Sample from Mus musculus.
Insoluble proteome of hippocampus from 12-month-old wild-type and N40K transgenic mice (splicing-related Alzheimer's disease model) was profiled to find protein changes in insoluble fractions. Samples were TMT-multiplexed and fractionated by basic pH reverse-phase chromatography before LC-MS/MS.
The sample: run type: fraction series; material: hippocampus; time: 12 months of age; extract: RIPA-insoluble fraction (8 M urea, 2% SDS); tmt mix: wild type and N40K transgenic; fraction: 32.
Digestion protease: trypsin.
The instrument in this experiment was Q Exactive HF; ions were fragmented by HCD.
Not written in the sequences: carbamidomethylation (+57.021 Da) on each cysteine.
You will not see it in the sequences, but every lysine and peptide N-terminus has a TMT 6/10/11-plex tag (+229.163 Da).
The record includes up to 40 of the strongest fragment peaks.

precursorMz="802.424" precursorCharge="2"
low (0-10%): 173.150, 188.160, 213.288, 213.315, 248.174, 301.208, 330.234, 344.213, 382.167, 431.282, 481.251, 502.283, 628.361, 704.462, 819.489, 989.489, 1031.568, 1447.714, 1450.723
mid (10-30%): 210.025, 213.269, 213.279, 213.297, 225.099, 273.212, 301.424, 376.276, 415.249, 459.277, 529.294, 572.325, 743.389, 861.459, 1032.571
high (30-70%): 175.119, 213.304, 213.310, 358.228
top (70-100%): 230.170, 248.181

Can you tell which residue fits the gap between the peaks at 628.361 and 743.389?
gap=115.028; residue=aspartate (D); residue mass=115.027

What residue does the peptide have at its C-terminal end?
Residue: arginine (R).

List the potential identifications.
ANNVDYTVHSVR (near certain, 99%)

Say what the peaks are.
mz,ion
175.119,y1
230.170,cleaved tag
273.212,a1
301.208,b1
415.249,b2
481.251,y4-NH3
529.294,b3
628.361,b4
743.389,b5
861.459,y7
989.489,b7-H2O

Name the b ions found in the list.
b1, b2, b3, b4 and b5.

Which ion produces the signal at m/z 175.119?
It is y1 at m/z 175.119: the last residue (R), charge 1+.